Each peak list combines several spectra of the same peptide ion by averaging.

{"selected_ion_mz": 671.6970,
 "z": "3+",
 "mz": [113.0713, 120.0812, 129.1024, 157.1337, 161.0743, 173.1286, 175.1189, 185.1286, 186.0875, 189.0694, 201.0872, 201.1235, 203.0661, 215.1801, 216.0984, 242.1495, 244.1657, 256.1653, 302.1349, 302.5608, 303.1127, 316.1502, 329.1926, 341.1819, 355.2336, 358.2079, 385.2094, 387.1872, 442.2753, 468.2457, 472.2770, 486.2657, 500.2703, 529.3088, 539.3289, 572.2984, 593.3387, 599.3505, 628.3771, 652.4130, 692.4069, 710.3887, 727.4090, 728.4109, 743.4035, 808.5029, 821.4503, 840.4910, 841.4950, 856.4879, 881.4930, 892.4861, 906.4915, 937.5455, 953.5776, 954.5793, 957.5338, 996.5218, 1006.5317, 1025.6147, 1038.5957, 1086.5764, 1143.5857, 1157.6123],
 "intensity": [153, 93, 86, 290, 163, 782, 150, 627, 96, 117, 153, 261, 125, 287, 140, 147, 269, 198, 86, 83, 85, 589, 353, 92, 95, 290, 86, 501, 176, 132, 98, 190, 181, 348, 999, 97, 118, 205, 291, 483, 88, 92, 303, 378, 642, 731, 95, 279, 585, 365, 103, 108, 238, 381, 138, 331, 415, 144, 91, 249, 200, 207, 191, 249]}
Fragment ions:
mz,ion
175.12,y1+
593.34,y5+
692.41,y6+
821.45,y7+
892.49,y8+
1006.53,y9+
1143.59,y10+
572.30,y10++
201.12,b2+
387.19,b4+
500.27,b5+
173.13,a2+
472.28,a5+
120.08,immonium F
Assignment: TVGQ(deam)LLKEHNAEVTGFIR
ID confidence: 0.99
Explained intensity: 17% | Bond coverage: 10 of 17 | Residues the ladder does not order: T1-V2, G3-Q4, L6-E8, T14-I17

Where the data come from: The analysed material came from Escherichia coli. The fragmentation method was HCD.